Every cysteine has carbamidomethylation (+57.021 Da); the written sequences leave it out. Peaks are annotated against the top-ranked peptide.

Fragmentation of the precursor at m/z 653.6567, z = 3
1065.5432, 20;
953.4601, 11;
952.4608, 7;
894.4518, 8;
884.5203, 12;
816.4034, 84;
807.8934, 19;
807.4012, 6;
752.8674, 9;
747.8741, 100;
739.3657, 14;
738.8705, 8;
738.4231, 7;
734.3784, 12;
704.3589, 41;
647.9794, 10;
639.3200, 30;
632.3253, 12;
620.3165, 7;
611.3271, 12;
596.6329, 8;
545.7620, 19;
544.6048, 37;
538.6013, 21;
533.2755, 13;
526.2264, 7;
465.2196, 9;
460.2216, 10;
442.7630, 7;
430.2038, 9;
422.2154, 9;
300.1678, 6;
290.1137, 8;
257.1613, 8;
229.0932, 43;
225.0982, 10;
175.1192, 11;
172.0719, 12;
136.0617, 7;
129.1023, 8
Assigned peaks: 175.1192 (y1) | 734.3784 (y7) | 1065.5432 (y10) | 533.2755 (y10 2+) | 611.3271 (y11 2+) | 704.3589 (y13 2+) | 747.8741 (y14 2+) | 816.4034 (y15 2+) | 894.4518 (y17 2+) | 596.6329 (y17 3+) | 620.3165 (y18 3+) | 172.0719 (b2) | 229.0932 (b3) | 465.2196 (b5) | 430.2038 (y4-NH3) | 738.8705 (y14-H2O 2+) | 739.3657 (y14-NH3 2+) | 807.4012 (y15-H2O 2+) | 807.8934 (y15-NH3 2+) | 647.9794 (precursor-NH3 3+) | 225.0982 (internal-HS)
Possible sequences:
  [+43.0058]-GAGVHSGERPPHSLSSNAR, 99%
Mods: carbamylation on the N-terminus | Elemental formula: C79H127N31O28 | Theoretical neutral mass: 1957.9467 Da | Protein: N-alpha-acetyltransferase 30 (NAA30, Q147X3) | Measured neutral mass: 1957.948 Da | Order not fixed by the main ion series: G7-E8, P10-H12, S13-A18

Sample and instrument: Derived from Homo sapiens. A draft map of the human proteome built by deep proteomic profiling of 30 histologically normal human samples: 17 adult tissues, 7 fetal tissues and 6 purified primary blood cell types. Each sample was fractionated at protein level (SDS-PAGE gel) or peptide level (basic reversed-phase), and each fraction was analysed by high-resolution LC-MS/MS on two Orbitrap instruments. Experimental condition: clinical group: histologically normal; time: adult; material: CD4+ T cells; extract: basic reversed-phase peptide fractionation; method: basic reversed-phase fractionation, LTQ Orbitrap Elite; fraction: 23. Proteins were cut into peptides with trypsin. Precursor fragmentation: HCD.